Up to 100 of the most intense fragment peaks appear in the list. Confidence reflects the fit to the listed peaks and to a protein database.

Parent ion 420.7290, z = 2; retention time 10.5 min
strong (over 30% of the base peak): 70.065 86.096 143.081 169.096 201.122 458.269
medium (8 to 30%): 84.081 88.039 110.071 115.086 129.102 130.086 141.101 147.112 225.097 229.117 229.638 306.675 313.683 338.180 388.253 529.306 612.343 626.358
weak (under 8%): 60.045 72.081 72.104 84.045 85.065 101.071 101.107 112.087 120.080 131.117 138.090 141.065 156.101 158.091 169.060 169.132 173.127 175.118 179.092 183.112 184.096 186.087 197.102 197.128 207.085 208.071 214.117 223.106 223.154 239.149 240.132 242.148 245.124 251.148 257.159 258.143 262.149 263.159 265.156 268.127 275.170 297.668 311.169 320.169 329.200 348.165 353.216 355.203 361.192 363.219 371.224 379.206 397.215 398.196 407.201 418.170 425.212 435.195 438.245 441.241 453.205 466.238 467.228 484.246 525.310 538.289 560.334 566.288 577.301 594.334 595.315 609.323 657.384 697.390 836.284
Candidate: DLSHLQK
Match confidence: 0.99
Runners-up: n/a
Chemical formula: C36H61N11O12
Monoisotopic mass: 839.4501 Da
Share of listed intensity explained: 48%
Bonds covered: 6 of 6
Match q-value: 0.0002
Organism: Nitrospira moscoviensis
Observed mass: 839.443 Da
Ion assignments: 60.045: imm. S, 84.045: imm. Q-NH3, 84.081: imm. K-NH3, 86.096: imm. L/I, 88.039: a1, 101.071: imm. Q, 101.107: imm. K, 110.071: imm. H, 129.102: y1-H2O, 130.086: y1-NH3, 147.112: y1, 201.122: a2, 229.117: b2, 257.159: y2-H2O, 258.143: y2-NH3, 263.159: y4^2, 275.170: y2, 297.668: y5-H2O^2, 306.675: y5^2, 320.169: internal LSH-H2O, 338.180: internal LSH, 363.219: y6^2, 371.224: y3-NH3, 379.206: internal HLQ, 388.253: y3, 425.212: a4, 435.195: b4-H2O, 453.205: b4, 466.238: internal SHLQ, 525.310: y4, 566.288: b5, 594.334: y5-H2O, 595.315: y5-NH3, 612.343: y5
Probably co-isolated: AAAPAPVSR, 2+, precursor 420.24. Ions: 143.081: b2, 175.118: y1, 214.117: b3, 262.149: y2, 311.169: b4, 458.269: y4, 529.306: y5, 626.358: y6, 697.390: y7

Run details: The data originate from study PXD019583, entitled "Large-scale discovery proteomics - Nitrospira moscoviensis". The sample was sourced from Nitrospira moscoviensis. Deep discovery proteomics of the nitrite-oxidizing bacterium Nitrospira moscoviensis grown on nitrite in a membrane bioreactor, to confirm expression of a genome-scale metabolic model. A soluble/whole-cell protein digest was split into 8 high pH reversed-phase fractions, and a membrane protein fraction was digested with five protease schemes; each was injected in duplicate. Sample details: run type: fraction series; strain: M-1; genome: NZ_CP011801.1; material: cells; medium: NOB mineral salts medium with nitrite; setting: membrane bioreactor, steady state; extract: soluble protein fraction, high pH reversed-phase fractionated; fraction: high pH fraction 2. Peptides were produced with trypsin as the protease. The experiment used Q Exactive as its mass spectrometer.